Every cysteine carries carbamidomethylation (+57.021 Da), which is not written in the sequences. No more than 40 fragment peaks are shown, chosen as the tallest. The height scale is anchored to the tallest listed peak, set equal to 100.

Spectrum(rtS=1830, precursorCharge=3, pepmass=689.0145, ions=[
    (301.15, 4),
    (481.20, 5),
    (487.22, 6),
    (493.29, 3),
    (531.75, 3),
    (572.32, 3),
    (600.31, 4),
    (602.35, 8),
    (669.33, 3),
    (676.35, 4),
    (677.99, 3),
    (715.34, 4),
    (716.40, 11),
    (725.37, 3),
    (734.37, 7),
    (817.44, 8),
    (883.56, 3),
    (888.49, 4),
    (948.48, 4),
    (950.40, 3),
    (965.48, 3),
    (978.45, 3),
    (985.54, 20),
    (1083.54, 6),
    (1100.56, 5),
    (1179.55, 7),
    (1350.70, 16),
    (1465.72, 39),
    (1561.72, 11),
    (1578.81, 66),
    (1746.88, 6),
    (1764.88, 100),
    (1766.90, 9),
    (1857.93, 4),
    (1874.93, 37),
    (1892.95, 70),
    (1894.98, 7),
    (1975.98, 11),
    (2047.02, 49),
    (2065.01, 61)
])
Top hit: ATQWIDLHDPATNNLVTR [almost certain, 99%]
Modified residues: none
Calculated monoisotopic mass: 2064.0389 Da
Precursor mass error: -8.3 ppm
Explained intensity: 70%
Bonds covered: 11 of 17
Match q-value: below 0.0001
Source protein: methylmalonate-semialdehyde dehydrogenase (CoA acylating) (PDIGIT_LOCUS5205, A0A9W4UC23)
Protein positions: 87-104
Precursor neutral mass: 2064.022 Da
Peak annotations: 301.15 = b3; 481.20 = DLHD internal; 487.22 = b4; 531.75 = b9-H2O(2+); 572.32 = a5; 600.31 = b5; 602.35 = y5; 715.34 = b6; 716.40 = y6; 817.44 = y7; 888.49 = y8; 965.48 = b8; 985.54 = y9; 1083.54 = y10-NH3; 1100.56 = y10; 1350.70 = y12; 1465.72 = y13; 1578.81 = y14; 1746.88 = y15-H2O; 1764.88 = y15; 1874.93 = y16-H2O; 1892.95 = y16; 1975.98 = y17-H2O

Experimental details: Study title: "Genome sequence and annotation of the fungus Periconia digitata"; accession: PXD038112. The sample material stems from Periconia digitata. Experimental condition: strain: Y3 (CNCM I-4278); material: mycelium. Digestion: trypsin. Spectrometer: timsTOF Pro.